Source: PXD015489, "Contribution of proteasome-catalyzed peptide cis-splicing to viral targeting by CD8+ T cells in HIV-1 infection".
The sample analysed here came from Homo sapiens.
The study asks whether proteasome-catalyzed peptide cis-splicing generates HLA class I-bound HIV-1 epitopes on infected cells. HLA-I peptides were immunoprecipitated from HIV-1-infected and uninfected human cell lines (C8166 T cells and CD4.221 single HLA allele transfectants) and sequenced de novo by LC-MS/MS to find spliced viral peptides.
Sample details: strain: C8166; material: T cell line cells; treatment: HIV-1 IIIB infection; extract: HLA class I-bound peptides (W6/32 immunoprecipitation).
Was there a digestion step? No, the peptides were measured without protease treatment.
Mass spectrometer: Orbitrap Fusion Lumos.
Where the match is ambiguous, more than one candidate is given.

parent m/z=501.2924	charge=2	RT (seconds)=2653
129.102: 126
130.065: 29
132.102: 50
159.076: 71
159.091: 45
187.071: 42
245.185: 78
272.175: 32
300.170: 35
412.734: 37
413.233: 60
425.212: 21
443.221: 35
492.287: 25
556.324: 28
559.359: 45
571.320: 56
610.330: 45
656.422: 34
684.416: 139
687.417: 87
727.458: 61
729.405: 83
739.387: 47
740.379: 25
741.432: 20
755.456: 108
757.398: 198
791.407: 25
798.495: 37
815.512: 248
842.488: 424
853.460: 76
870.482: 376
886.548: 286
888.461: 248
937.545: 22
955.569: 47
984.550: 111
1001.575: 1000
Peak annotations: y1 132.102; y2 245.185; y4 559.359; y5 687.417; y6 815.512; y7 886.548; b2 187.071; b4 443.221; b5 571.320; b6 757.398; b7 870.482; b4-H2O 425.212; b6-H2O 739.387; b7-NH3 853.460; a2 159.076; a6 729.405; a7 842.488; precursor-H2O 2+ 492.287; precursor 1001.575; int WL-CO 272.175; int WL 300.170; int QKWL 556.324; Imm-W 159.091
Assignment: DAKQKWLL
Confidence in the match: very high
Could also be: nothing close
PTMs: none; Formula: C47H76N12O12; Precursor error: -0.3 ppm; Backbone bonds with an ion: 7 of 7; From protein: Clathrin heavy chain 1 (CLTC, Q00610); Residues the ladder does not order: none